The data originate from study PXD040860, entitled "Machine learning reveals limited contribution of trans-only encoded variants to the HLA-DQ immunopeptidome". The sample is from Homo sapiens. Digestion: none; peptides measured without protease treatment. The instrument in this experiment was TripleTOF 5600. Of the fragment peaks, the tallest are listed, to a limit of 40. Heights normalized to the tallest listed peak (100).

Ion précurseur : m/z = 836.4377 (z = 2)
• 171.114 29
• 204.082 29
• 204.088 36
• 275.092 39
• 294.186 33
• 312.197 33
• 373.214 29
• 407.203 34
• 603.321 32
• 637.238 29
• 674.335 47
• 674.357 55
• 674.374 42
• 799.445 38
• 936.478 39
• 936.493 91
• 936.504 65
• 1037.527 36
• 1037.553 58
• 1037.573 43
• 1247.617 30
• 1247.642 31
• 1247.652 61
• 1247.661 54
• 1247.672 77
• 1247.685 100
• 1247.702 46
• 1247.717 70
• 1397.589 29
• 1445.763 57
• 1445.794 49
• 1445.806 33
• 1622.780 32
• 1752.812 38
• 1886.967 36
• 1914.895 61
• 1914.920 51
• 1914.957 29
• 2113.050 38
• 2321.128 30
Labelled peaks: 603.32: y7, 674.36: y8, 936.49: y10, 1037.53: y11, 1247.67: y13, 1445.76: y15
Proposed sequence: EPPTPLTVYAGAGSRVG - 0.90
Mods: none | Calculated monoisotopic mass: 1670.8628 Da | Mass error: -1.2 ppm | Explained intensity: 19%